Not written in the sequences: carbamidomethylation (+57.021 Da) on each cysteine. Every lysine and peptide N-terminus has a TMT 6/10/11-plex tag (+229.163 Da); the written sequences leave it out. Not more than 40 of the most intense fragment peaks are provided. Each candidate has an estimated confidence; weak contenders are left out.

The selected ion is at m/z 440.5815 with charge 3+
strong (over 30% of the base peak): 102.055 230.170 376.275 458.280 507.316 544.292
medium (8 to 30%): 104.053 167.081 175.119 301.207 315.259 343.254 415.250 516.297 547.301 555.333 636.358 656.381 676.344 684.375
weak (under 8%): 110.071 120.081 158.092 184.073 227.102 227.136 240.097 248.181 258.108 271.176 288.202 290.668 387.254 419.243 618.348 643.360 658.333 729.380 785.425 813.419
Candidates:
1) LDPEEMK - firm, 99%
Modifications: only the fixed ones; Chemical formula: C52[13C]8H100N10[15N]2O18S; Monoisotopic mass: 1318.7208 Da; Mass error: +1.4 ppm; Protein match: Mitochondrial import receptor subunit TOM5 homolog (Tomm5, B1AXP6); Residues: 11-17; Order not fixed by the main ion series: none
What each peak is: 102.06: E immonium, 104.05: M immonium, 227.10: int PE, 230.17: tag ion, 315.26: a1, 343.25: b1, 376.28: y1, 458.28: b2, 507.32: y2, 555.33: b3, 618.35: y3-H2O, 636.36: y3, 656.38: a4, 684.38: b4, 785.43: a5, 813.42: b5

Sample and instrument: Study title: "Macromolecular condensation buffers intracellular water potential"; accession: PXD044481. Sample origin: Mus musculus. Lysis in urea, Lys-C/trypsin digestion, TMT10plex labelling, pooled, basic pH reverse-phase fractionation into 18 fractions, nanoLC-MS/MS on Q Exactive Plus, data-dependent acquisition. Sample conditions: material: primary lung fibroblasts; tmt channels: control, hypoosmotic, hyperosmotic, low temperature, high temperature (duplicates) mixed in one run. Peptides were produced with trypsin as the protease. Fragmentation | HCD.